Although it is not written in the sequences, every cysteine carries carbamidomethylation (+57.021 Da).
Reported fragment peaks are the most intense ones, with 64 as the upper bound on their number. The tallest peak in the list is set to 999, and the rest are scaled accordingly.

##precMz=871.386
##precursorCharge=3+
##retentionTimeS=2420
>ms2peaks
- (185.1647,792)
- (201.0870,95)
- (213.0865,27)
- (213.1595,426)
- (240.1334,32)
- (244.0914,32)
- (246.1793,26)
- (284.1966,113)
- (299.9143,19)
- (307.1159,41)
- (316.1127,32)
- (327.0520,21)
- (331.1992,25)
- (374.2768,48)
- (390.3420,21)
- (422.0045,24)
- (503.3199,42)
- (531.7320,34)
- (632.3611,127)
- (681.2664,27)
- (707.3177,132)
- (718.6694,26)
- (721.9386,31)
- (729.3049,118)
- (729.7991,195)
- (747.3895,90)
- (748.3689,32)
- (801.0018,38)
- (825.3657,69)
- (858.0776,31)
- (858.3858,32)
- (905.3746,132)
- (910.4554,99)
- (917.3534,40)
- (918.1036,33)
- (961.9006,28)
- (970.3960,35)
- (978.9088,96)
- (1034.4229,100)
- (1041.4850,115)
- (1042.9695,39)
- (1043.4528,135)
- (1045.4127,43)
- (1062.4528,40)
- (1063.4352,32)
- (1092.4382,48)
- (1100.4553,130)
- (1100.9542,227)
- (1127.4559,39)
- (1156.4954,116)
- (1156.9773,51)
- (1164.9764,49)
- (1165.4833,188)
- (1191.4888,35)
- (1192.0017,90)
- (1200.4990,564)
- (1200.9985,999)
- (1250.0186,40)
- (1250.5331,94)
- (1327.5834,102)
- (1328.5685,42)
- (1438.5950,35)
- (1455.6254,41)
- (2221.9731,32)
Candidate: IVAEDQFCGHQGNDMYDEEKVK
Match confidence: 0.99
Chemical formula: C110H166N30O40S2 | Taxon: Homo sapiens | Precursor neutral mass: 2611.136 Da | Order taken from the database: D5-Q6, G9-H10, G12-D14, V21-K22
Fragment annotation:
- a2, 185.1647
- internal AE, 201.0870
- b2, 213.1595
- internal DQ, 244.0914
- y2, 246.1793
- b3, 284.1966
- internal AED, 316.1127
- y3, 374.2768
- y4, 503.3199
- y5, 632.3611
- y6, 747.3895
- y14++, 825.3657
- y15++, 905.3746
- y7, 910.4554
- y16-NH3++, 970.3960
- y16++, 978.9088
- y17-NH3++, 1034.4229
- y8, 1041.4850
- y18++, 1100.4553
- y18++ M+1, 1100.9542
- y19++, 1164.9764
- y20-H2O++, 1191.4888
- y20-NH3++, 1192.0017
- y20++, 1200.4990
- y20++ M+1, 1200.9985
- y21++, 1250.0186
- y11, 1327.5834
- b13-H2O, 1438.5950
- y12, 1455.6254

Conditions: Taxonomy: Homo sapiens. Experimental condition: strain: LoVo. These are HCD spectra.